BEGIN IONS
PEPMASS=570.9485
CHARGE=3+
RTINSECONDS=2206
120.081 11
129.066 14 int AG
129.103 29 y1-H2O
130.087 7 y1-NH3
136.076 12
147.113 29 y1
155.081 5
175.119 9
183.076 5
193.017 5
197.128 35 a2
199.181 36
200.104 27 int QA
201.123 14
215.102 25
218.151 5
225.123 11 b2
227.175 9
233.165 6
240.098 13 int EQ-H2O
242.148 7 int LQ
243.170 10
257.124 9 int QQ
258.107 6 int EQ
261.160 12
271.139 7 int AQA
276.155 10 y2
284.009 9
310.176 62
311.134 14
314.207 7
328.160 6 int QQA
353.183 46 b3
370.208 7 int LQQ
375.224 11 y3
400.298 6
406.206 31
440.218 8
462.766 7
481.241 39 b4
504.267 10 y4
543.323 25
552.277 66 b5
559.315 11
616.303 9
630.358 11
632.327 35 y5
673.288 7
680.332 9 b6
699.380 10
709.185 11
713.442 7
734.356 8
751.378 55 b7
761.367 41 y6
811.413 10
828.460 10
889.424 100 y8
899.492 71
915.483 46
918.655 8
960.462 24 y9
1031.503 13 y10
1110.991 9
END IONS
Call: (pyro)-QLQQAQAAGAEQEVEK (confidence 0.99)
Molecular formula: C71H115N21O28 | Calculated mass: 1709.8220 Da | Mass error: +1.0 ppm | From protein: Flap endonuclease 1 (FEN1, P39748) | Protein positions: 110-125 | Species: Homo sapiens | Order not shown by the fragments: Q1-L2, G9-A10

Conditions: Species sampled: Homo sapiens. The enzyme used for digestion was trypsin. The data were collected using HCD fragmentation.